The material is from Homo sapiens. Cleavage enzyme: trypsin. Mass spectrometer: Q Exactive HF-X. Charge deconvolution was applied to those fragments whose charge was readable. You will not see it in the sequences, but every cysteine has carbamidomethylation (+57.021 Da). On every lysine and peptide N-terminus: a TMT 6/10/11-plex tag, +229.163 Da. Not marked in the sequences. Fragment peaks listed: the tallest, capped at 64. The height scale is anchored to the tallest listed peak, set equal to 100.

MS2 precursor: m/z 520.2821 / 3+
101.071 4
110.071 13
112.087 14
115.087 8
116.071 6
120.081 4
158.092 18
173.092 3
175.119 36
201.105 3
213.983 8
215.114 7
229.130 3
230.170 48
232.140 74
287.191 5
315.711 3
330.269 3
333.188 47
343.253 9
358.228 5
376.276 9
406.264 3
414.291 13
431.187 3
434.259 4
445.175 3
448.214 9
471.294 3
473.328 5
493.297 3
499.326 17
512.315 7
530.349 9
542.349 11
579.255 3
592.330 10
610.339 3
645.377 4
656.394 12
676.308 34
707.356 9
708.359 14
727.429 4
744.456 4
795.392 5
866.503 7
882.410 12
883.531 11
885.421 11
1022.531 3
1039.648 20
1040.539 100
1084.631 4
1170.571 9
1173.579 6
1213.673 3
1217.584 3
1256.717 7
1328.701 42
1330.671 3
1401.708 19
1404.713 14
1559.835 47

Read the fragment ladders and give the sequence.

For the precursor at m/z 520.2821 in charge state 3+, the neutral mass is 1557.824 Da.

y ladder from the C-terminus, baseline water + proton = 19.018:
y1 175.119: +156.101 = R
y2 232.140: +57.021 = G
y4 448.214: +216.074 = possibly D + T, or E + S (order not shown)
y5 579.255: +131.041 = M
y6 676.308: +97.053 = P
Delta mass, final y ion to intact peptide (MH+): 882.52 = a stretch that the mass alone does not identify

Here is the b series, read from the N-terminus and starting from a proton (1.007):
b1 343.253: +342.246 = L/I with the terminal +229.16
b2 414.291: +71.038 = A
b3 542.349: +128.058 = Q
b4 656.394: +114.045 = N
b5 727.429: +71.035 = A
b6 883.531: +156.102 = R

Sequence with mass gaps: LAQNARPM[216.074 Da]GR. I and L are not distinguished.

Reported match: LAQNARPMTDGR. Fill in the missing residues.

216.074 = TD (calculated 216.075)
Calculated mass 1557.825 Da; observed 1557.824 Da.

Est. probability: 0.99
Fragment ions:
- y2, 232.140
- intact tag, 230.170
- y1, 175.119
- y6, 676.308
- y1-NH3, 158.092
- Imm-R-NH3, 112.087
- b2, 414.291
- b4, 656.394
- b3, 542.349
- b6, 883.531
- b1, 343.253
- y4, 448.214
- y2-NH3, 215.114
- b6-NH3, 866.503
- b5, 727.429
- Imm-Q, 101.071
- y4-NH3, 431.187
- PMTD internal, 445.175
- y5, 579.255